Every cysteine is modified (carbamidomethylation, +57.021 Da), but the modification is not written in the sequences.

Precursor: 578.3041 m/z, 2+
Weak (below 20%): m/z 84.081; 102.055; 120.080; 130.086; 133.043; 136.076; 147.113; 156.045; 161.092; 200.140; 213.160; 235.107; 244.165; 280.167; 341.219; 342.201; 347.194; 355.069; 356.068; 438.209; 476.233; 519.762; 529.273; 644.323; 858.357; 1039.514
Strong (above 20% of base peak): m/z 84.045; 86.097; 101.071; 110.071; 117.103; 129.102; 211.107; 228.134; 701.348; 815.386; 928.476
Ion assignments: 147.11 (y1+ +K) | 347.19 (y3+ +AE) | 476.23 (y4+ +E) | 644.32 (y6+ +PA) | 701.35 (y7+ +G) | 815.39 (y8+ +N) | 928.48 (y9+ +L) | 228.13 (b2+ +VQ) | 341.22 (b3+ +L) | 129.10 (y1-H2O+) | 130.09 (y1-NH3+) | 1039.51 (y10-NH3+) | 519.76 (y10-H2O++) | 211.11 (b2-NH3+) | 200.14 (a2+) | 84.05 (immonium E-H2O) | 84.08 (immonium K-NH3) | 86.10 (immonium L/I) | 101.07 (immonium Q) | 102.06 (immonium E)
Candidate: VQLNGPAEAEK
Est. probability: 99%
Share of listed intensity explained: 74%
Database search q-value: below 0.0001
Protein: COP9 signalosome complex subunit 3 (NEZAVI_LOCUS7973, A0A9P0MM45)
Position in protein: 337-347
Organism: Nezara viridula
Order not fixed by the main ion series: V1-Q2, P6-A7, A9-E10

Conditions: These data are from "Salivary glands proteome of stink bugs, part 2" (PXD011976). The sample under study is from Nezara viridula. Conditions of this sample: material: salivary glands; sex and stage: mature female; extract: soluble protein extract, trypsin digest. Proteolytic enzyme: trypsin. Tandem mass spectra were obtained on Q Exactive Plus.